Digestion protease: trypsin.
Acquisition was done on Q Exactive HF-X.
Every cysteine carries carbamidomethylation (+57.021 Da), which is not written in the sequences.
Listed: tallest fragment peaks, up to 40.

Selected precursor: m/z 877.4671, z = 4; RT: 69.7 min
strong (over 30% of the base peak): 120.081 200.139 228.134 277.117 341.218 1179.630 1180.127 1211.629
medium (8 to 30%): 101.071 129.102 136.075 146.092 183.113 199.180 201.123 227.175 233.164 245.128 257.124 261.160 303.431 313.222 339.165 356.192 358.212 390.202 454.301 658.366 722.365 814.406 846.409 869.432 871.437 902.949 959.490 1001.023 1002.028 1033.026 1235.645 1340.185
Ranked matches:
- NLLLFEVQQPFLFLLWDQQHKFPVFM(+15.99)GR	0.90
PTMs: oxidation on M26
Calculated monoisotopic mass: 3505.8373 Da
Precursor error: +0.6 ppm
Matched intensity: 84%
Fragment ions: 341.218 -> b3 | 200.139 -> a2 | 228.134 -> b2 | 1211.629 -> y19^2+ | 1180.127 -> y19-CH4SO^2+ isotope | 120.081 -> immonium F | 277.117 -> FE internal | 1179.630 -> y19-CH4SO^2+ | 1033.026 -> y16^2+ | 722.365 -> y6 | 261.160 -> LF internal | 869.432 -> y7 | 101.071 -> immonium Q | 257.124 -> QQ internal | 902.949 -> y14^2+ | 959.490 -> y15^2+ | 846.409 -> y13^2+ | 390.202 -> LFE internal | 245.128 -> PF internal | 199.180 -> LL-CO internal | 313.222 -> a3 | 233.164 -> LF-CO internal | 658.366 -> y6-CH4SO | 227.175 -> LL internal | 356.192 -> VQQ internal | 454.301 -> b4 | 1001.023 -> y16-CH4SO^2+ | 358.212 -> PFL internal | 814.406 -> y13-CH4SO^2+